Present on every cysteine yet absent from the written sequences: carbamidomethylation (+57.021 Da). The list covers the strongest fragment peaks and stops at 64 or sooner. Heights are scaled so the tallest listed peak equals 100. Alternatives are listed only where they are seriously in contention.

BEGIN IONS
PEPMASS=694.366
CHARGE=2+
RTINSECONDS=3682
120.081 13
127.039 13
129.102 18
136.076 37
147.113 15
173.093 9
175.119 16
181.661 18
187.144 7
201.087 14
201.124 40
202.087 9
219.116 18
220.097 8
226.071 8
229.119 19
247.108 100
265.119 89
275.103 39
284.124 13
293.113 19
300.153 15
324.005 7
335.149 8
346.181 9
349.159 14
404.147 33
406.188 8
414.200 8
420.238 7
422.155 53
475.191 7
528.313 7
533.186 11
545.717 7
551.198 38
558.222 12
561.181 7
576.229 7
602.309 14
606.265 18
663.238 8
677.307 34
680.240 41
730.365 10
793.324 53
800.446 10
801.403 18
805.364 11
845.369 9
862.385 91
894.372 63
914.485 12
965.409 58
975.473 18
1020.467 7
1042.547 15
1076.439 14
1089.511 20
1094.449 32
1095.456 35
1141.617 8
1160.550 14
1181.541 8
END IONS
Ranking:
* M[Oxidation]VVQLAQPACVR | 99%
PTMs: oxidation on M1 | Calculated monoisotopic mass: 1386.7112 Da | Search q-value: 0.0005 | From protein: Sterol 14alpha-demethylase (cyp51, P9WPP9) | Protein positions: 433-444 | Protein's organism: Mycobacterium tuberculosis
Ions assigned: {"247.108": "b2", "801.403": "y7", "219.116": "a2", "175.119": "y1", "1042.547": "y9", "602.309": "y5", "914.485": "y8", "730.365": "y6", "346.181": "b3", "1141.617": "y10"}
Further peaks fit a co-eluting peptide: DIANLGQAAEACR/2 at m/z 694.83, with b2 229.119, b3 300.153, y2 335.149, y3 406.188, b4 414.200, y5 606.265, y6 677.307, y7 805.364, y8 862.385, y9 975.473, y10 1089.511, y11 1160.550

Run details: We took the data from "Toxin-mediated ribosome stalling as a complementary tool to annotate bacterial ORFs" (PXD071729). The analysed material came from Mycobacterium tuberculosis H37Rv. Proteins were proteolysed with trypsin. Instrument for these spectra: Orbitrap Eclipse.